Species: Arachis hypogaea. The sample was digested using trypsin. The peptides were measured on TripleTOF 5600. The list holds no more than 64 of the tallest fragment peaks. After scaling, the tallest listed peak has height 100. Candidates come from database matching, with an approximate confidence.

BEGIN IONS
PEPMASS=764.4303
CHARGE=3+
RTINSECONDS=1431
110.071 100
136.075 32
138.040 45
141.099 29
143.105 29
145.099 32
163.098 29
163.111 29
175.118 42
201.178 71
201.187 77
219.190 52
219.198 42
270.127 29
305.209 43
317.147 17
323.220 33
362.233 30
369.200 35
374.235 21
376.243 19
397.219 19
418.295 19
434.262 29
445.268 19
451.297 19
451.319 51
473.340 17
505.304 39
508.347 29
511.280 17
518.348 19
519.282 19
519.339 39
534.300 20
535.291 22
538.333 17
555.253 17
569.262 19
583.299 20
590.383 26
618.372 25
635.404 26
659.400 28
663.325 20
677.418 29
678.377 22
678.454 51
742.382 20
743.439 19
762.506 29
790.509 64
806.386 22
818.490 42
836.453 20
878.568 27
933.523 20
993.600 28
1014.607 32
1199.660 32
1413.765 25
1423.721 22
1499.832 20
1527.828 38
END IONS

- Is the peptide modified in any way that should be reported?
  Yes, the peptide bears an iTRAQ 8-plex tag on the N-terminus and an iTRAQ 8-plex tag on K17.

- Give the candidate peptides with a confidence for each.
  {"[+304.2054]-TLASLHSANVDSIGLGK[+304.2054]": "99%"}

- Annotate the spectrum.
  * 110.071 = imm H
* 451.319 = y1
* 508.347 = y2
* 519.339 = b2
* 538.333 = y8-NH3^2
* 590.383 = b3
* 659.400 = b4-H2O
* 677.418 = b4
* 678.454 = y4
* 742.382 = b12-NH3^2
* 762.506 = a5
* 790.509 = b5
* 878.568 = y6
* 993.600 = y7
* 1014.607 = b7
* 1199.660 = b9
* 1413.765 = b11

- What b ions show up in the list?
  b2, b3, b4, b5, b7, b9 and b11.

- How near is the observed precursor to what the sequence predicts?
  Expected m/z 764.4441; deviation -18.1 ppm.

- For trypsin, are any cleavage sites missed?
  It has none.

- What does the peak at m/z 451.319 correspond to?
  For m/z 451.319, the assignment is y1: the last residue (K), charge 1+.